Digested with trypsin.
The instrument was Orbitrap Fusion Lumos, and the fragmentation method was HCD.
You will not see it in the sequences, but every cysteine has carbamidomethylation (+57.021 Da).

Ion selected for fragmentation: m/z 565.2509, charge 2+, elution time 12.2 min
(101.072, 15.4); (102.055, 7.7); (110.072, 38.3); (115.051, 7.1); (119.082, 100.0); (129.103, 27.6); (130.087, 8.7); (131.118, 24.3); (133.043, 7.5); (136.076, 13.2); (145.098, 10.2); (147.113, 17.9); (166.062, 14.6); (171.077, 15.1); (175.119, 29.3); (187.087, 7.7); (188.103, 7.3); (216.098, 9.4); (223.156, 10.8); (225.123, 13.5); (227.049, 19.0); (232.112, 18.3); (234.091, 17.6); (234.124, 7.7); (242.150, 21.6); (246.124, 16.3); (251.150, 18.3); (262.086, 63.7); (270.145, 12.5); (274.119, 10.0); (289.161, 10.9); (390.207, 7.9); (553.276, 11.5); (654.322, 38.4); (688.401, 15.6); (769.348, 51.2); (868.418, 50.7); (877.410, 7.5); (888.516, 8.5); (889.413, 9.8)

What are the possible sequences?
TCVDTYTNR
Conf.: 99%

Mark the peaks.
133.043 [C(cam) immonium], 136.076 [Y immonium], 175.119 [y1], 234.091 [a2], 262.086 [b2], 289.161 [y2], 390.207 [y3], 553.276 [y4], 654.322 [y5], 769.348 [y6], 868.418 [y7]

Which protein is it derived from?
Dual E2 ubiquitin-conjugating enzyme/E3 ubiquitin-protein ligase BIRC6 (BIRC6, Q9NR09), residues 4442 to 4450.

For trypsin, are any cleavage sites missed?
There are none.